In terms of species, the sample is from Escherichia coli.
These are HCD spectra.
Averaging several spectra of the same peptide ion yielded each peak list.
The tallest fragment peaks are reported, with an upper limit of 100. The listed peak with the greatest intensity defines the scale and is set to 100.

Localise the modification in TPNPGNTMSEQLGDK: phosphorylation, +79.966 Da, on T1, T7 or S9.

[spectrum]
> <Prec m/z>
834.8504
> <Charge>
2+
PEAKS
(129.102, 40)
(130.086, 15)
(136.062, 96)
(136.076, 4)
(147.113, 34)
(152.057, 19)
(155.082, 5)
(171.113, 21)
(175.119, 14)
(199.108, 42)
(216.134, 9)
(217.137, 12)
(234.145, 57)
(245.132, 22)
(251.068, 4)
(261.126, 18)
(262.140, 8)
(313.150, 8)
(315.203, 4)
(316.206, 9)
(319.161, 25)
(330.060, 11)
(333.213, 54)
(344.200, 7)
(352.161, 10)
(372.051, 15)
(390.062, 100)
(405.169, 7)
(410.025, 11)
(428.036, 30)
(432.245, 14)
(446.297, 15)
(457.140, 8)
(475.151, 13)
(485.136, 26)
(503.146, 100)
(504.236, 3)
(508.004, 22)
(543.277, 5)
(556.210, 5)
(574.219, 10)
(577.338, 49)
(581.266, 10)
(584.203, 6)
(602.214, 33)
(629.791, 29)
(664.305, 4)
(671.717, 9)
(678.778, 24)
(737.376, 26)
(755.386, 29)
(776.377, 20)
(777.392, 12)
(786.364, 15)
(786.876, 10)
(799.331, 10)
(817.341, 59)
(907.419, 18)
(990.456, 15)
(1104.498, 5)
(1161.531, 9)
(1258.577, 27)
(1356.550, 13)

The modification is on T7: TPNPGNT(+79.97)MSEQLGDK. What is seen for y7+ at 776.377 and y8+ at 907.419 fits T7 and does not fit S9. The observation of b2+ at 199.108, y12++ at 678.778 and y12+ at 1356.550 is consistent with T7 and inconsistent with T1.

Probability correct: 0.98
Interpreted peaks: y1-H2O+ (129.102) | y1-NH3+ (130.086) | y1+ (147.113) | a2+ (171.113) | b2+ (199.108) | y2+ (262.140) | b3+ (313.150) | y3+ (319.161) | y4+ (432.245) | y5-NH3+ (543.277) | b6+ (581.266) | y12-H3PO4++ (629.791) | b7-H3PO4+ (664.305) | y12++ (678.778) | y7+ (776.377) | y7+ isotope (777.392) | y8+ (907.419) | y9-H3PO4+ (990.456) | y10-H3PO4+ (1104.498) | y11-H3PO4+ (1161.531) | y12-H3PO4+ (1258.577) | y12+ (1356.550)